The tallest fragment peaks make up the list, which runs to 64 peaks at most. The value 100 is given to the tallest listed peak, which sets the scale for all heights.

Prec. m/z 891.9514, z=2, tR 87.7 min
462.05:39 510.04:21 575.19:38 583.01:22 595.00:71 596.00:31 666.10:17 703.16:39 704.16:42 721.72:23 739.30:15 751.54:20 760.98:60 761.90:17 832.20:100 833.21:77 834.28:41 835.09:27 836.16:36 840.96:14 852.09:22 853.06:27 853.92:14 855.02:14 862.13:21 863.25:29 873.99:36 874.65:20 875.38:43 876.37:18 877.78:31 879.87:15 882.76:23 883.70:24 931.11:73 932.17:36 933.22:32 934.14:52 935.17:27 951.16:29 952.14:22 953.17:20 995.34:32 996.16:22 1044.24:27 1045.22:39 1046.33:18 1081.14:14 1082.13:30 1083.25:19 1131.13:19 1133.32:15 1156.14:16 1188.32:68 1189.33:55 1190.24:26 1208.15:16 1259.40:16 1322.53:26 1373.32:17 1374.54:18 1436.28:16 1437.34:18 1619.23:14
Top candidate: DFFNAGSLVEQLDSIK (confidence 0.99)
Chemical formula: C80H123N19O27
Calculated mass: 1781.8836 Da
Precursor error: +2.6 ppm
Matched intensity: 43%
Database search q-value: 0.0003
Neutral mass: 1781.888 Da
Order not fixed by the main ion series: D1-F2, G6-S7, S14-K16
Peak assignments: y4 = 462.05; y5 = 575.19; b5 = 595.00; b5 isotope = 596.00; y6 = 703.16; b7 = 739.30; y14^2+ = 760.98; y7 = 832.20; b8 = 852.09; precursor-H2O^2+ = 882.76; y8 = 931.11; y8 isotope = 932.17; b9 = 951.16; b9 isotope = 952.14; y9 = 1044.24; y11 = 1188.32; y11 isotope = 1189.33; b11 = 1208.15; y12 = 1259.40; y13 = 1373.32; b13 = 1436.28; b13 isotope = 1437.34

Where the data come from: Protease used: trypsin. Precursors were fragmented using CID. The fragment scans are low resolution (about ±0.5 m/z).